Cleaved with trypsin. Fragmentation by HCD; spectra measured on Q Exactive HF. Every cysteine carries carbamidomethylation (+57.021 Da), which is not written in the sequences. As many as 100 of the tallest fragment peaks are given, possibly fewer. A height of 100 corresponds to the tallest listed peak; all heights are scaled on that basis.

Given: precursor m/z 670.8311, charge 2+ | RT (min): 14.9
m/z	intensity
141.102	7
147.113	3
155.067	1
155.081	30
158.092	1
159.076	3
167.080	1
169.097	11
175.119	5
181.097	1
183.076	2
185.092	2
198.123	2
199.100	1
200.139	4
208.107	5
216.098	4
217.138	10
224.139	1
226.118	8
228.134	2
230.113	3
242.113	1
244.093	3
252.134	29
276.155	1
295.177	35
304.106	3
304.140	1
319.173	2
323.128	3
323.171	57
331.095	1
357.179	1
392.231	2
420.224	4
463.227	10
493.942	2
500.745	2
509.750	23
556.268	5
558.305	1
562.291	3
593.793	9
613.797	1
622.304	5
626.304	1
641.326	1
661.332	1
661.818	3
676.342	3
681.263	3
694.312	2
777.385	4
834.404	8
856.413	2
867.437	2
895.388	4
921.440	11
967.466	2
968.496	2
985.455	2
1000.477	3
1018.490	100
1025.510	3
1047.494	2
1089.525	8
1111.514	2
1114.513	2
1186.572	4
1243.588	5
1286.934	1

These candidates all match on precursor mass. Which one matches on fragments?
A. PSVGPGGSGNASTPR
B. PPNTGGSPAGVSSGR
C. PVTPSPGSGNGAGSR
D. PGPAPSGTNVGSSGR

D = PGPAPSGTNVGSSGR.

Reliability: confident, 99%
Assigned peaks:
  1018.490 y11
  323.171 b4
  295.177 a4
  155.081 b2
  252.134 b3
  509.750 y11++
  169.097 int PA
  921.440 y10
  463.227 y5
  593.793 y13++
  226.118 int GPA
  834.404 y9
  1089.525 y12
  141.102 int PA-CO
  622.304 y14++
  175.119 y1
  1243.588 y14
  777.385 y8
  1186.572 y13
  420.224 b5
  216.098 int TN
  676.342 y7
  1000.477 y11-H2O
  159.076 int GT
  562.291 y6
  661.818 precursor-H2O++
  185.092 int PS
  392.231 a5
  319.173 y3
  500.745 y11-H2O++
  224.139 a3
  242.113 int PSG
  613.797 y14-NH3++
  158.092 y1-NH3
  167.080 int PS-H2O